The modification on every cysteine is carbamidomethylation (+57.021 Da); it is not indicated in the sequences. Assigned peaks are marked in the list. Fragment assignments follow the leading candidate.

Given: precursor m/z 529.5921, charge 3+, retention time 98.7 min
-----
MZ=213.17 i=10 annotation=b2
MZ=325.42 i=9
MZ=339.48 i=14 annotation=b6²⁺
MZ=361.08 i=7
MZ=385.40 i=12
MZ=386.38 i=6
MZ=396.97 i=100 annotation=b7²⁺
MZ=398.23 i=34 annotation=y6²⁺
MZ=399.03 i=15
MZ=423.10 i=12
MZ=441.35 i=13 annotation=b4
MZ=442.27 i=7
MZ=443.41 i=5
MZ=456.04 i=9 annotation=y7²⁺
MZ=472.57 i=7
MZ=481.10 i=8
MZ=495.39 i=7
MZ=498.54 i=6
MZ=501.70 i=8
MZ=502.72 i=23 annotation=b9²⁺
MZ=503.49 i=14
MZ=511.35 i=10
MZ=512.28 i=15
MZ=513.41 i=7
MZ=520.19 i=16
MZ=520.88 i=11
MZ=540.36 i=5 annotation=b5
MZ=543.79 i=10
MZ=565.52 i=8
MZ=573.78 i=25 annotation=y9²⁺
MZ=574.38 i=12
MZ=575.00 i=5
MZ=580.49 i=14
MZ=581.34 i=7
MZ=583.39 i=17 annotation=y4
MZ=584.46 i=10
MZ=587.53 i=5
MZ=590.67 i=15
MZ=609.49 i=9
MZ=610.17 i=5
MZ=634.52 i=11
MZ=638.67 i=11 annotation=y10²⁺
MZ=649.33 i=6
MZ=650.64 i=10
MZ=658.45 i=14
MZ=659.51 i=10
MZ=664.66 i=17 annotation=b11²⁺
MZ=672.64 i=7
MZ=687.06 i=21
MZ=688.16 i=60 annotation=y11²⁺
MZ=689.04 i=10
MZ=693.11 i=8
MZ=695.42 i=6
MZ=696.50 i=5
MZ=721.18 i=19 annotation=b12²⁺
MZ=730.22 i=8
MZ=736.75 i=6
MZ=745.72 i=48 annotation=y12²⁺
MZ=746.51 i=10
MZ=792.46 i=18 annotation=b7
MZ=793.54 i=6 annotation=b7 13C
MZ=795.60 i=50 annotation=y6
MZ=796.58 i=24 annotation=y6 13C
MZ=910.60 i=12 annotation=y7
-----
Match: PDVEVHDPDWHLK - 0.99
Elemental formula: C72H103N19O22; Theoretical neutral mass: 1585.7525 Da; Precursor error: +1.2 ppm; Bond coverage: 10 of 12; Taxon: Homo sapiens; Measured neutral mass: 1585.754 Da; Specificity: one end was not made by the enzyme

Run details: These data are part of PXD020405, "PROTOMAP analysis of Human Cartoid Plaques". Source species: Homo sapiens. Sample details: material: carotid atherosclerotic plaque tissue; clinical group: carotid atherosclerosis; method: SDS-PAGE in-gel tryptic digest, label-free LC-MS/MS; fraction: gel band 1. Digestion was done with trypsin. Spectra were acquired by CID fragmentation. Fragment m/z values are accurate only to about 0.5.